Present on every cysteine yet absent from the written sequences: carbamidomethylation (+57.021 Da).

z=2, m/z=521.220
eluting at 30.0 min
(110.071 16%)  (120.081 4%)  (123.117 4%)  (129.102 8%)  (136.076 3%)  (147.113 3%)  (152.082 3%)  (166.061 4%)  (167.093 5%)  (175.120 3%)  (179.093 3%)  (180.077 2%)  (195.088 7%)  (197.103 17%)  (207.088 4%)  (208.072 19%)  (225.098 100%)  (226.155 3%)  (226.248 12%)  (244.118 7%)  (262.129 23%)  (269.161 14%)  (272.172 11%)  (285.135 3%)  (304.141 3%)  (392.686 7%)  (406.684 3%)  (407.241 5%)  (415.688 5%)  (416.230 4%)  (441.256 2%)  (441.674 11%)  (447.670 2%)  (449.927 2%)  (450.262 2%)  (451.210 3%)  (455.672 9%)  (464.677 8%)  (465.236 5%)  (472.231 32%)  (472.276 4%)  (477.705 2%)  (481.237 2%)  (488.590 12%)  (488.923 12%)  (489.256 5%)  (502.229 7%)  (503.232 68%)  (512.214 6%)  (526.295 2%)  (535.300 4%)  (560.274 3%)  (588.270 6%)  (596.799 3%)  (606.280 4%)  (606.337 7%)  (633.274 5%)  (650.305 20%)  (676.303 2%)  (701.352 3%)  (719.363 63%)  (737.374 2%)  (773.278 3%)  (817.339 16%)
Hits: {"SHPS(+79.97)HFHL": 0.50, "SHPS(+79.97)HFHI": 0.50}
Precursor neutral mass: 1040.425 Da
Fragment assignments, taking the likeliest candidate:
ion	m/z
b2	225.098
y6-H3PO4	719.363
p-H3PO4(2+)	472.231
a2	197.103
y6	817.339
imm. H	110.071
y2	269.161
b7(2+)	455.672
p-H2O(2+)	512.214
imm. F	120.081
b2-H2O	207.088
y3	416.230
b6	773.278
internal HF	285.135
b7-H3PO4(2+)	406.684
b3-H2O	304.141
y7(2+)	477.705

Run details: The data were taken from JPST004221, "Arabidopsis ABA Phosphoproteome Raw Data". Sample: Arabidopsis thaliana. The protease used was trypsin. The peptide ions were fragmented by HCD; the mass spectrometer was Q Exactive.